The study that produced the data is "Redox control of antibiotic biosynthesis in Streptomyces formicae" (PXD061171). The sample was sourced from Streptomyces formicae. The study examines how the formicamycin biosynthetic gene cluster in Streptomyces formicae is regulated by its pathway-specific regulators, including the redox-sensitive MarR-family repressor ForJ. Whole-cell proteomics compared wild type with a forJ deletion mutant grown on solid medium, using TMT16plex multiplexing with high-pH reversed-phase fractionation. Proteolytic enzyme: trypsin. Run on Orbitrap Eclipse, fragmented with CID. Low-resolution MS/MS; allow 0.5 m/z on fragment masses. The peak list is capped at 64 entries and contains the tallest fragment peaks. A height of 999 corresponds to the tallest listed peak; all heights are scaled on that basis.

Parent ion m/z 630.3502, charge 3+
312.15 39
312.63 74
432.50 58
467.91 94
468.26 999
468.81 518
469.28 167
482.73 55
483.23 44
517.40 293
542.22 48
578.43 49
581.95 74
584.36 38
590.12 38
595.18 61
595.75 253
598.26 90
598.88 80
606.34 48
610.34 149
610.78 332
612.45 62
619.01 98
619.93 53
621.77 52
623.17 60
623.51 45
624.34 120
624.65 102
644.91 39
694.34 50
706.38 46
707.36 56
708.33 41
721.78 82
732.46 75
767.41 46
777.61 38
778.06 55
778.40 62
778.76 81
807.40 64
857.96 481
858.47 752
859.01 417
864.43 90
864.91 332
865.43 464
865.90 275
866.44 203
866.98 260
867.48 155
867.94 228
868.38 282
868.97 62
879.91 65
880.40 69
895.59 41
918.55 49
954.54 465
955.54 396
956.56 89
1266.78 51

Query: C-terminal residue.
Arginine, i.e. R.

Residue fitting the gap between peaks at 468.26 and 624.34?
The residue mass of arginine (R) is 156.10, which matches the gap of 156.08.

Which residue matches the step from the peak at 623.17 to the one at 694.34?
With a residue mass of 71.04, alanine (A) matches the gap of 71.17.

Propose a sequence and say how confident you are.
(+304.21)-YRVPDFLAPVHDR
Chance of being right: 98%
Other contenders: none

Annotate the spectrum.
623.17	y5
694.34	y6
807.40	y7
954.54	y8
468.26	b1
624.34	b2
598.26	b7 2+
1266.78	b8
857.96	b12 2+
706.38	b3-NH3
918.55	b5-NH3